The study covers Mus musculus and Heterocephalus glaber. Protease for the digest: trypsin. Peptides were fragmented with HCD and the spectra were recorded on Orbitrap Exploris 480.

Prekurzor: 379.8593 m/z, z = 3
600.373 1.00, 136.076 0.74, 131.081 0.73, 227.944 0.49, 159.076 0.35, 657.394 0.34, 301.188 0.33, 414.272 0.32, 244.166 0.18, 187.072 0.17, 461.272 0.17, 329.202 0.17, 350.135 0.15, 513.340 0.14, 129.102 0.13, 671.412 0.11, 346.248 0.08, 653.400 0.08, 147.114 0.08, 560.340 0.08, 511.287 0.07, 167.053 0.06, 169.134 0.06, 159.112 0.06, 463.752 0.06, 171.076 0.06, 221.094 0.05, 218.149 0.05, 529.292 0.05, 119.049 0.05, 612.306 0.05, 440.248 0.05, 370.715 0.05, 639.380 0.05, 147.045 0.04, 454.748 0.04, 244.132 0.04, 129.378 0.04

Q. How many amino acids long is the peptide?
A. A total of 10 residues.

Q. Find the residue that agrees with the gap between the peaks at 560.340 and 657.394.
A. The step is 97.054; proline (P) has residue mass 97.053 and matches it.

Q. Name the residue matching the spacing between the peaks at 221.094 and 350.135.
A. Gap of 129.041 observed, consistent with residue mass 129.043 for glutamate (E).

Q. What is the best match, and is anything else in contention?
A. YGEMPVDKAK
Confidence: 0.99
Also possible: none

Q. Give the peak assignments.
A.
136.076 Y immonium
657.394 y6
461.272 y4
329.202 y6²⁺
350.135 b3
129.102 y1-H2O
346.248 y3
147.114 y1
560.340 y5
511.287 internal-PVDKA
221.094 b2
218.149 y2
639.380 y6-H2O

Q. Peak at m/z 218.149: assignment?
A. Peak m/z 218.149 -> y2: the last 2 residues (AK), charge 1+.

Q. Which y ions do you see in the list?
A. y1, y2, y3, y4, y5 and y6.

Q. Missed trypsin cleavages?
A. Cleavage did not occur after K8; the total is 1.

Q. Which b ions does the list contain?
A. b2 and b3.